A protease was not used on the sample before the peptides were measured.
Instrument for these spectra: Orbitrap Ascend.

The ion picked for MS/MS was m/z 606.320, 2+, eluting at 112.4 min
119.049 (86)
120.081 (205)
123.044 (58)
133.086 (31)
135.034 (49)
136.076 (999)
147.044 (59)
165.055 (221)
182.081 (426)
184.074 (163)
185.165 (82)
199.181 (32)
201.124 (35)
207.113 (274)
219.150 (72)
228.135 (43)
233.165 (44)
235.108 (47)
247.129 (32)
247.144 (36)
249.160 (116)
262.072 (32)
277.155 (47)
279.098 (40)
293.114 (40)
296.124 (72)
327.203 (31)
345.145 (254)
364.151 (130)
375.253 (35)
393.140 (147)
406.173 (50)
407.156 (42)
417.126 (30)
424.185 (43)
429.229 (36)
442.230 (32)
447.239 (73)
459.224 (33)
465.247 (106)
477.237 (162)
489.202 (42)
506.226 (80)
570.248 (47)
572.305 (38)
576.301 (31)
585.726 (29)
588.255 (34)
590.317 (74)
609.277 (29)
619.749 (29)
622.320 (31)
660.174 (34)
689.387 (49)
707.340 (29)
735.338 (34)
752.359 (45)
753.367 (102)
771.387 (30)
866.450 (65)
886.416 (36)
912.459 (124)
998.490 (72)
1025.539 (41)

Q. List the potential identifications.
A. SFELIVVQNY
Posterior probability: 0.99

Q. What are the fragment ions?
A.
120.081	imm(F)
136.076	imm(Y)
182.081	y1
207.113	a2
228.135	int(VQ)
235.108	b2
279.098	y2-NH3
296.124	y2
327.203	int(VVQ)
364.151	b3
406.173	y3-H2O
407.156	y3-NH3
424.185	y3
459.224	b4-H2O
477.237	b4
506.226	y4-NH3
572.305	b5-H2O
590.317	b5
622.320	y5
689.387	b6

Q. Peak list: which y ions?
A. y1, y2, y3 and y5.

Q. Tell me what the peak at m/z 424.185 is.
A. m/z 424.185 is y3: the last 3 residues (QNY), charge 1+.

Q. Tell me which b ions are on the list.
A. b2, b3, b4, b5 and b6.

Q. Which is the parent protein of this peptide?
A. Kelch repeat and BTB domain-containing protein 7 (KBTBD7, Q8WVZ9), residues 476 to 485.